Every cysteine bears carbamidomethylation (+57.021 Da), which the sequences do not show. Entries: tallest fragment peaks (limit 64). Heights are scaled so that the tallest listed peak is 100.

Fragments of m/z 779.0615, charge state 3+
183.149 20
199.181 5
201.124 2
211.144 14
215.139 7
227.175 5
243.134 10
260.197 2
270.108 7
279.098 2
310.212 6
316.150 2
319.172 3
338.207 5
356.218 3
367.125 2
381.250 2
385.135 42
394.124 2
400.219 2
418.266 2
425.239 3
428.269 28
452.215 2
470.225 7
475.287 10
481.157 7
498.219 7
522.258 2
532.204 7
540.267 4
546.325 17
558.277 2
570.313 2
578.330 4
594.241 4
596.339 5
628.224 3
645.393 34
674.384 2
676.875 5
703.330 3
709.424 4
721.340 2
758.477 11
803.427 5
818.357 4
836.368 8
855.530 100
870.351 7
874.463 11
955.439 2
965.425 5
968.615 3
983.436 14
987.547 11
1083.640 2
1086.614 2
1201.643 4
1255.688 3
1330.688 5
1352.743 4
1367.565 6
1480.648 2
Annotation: 855.53 y9 | 385.14 int. PGDD | 645.39 y7 | 428.27 y9++ | 183.15 int. IP-CO | 546.33 y6 | 983.44 b8 | 211.14 int. IP | 758.48 y8 | 475.29 y5 | 243.13 b2 | 836.37 b7 | 215.14 a2 | 270.11 int. PGD | 481.16 int. SDYD | 498.22 int. PGDDI | 1367.57 b12 | 310.21 int. PIV | 965.43 b8-H2O | 199.18 int. LL-CO | 676.88 y14++ | 338.21 b3-H2O | 227.18 int. LL | 1352.74 y14 | 540.27 b5-H2O | 818.36 b7-H2O | 356.22 b3 | 1255.69 y13 | 425.24 b4-H2O | 703.33 b6-H2O | 968.62 y10 | 955.44 a8 | 381.25 int. PIVA | 260.20 y2 | 418.27 y4 | 201.12 y4-NH3++ | 558.28 b5 | 394.12 int. DYD | 1083.64 y11 | 316.15 int. LSD | 1480.65 b13 | 721.34 b6 | 279.10 int. DY
Interpretation: ELLSDYDFPGDDIPIVAGSALK
ID confidence: very strong, 99%
Elemental formula: C106H163N23O36; Calculated monoisotopic mass: 2334.1631 Da; Matched intensity: 82%; Backbone bonds with an ion: 16 of 21; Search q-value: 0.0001; Order not fixed by the main ion series: E1-L2, S4-D5, G10-D11, S19-A20, L21-K22

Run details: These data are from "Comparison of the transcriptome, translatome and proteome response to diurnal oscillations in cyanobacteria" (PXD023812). The sample derives from Synechocystis sp. PCC 6803 substr. GT-I. Digest: trypsin. Acquisition: HCD on Q Exactive HF.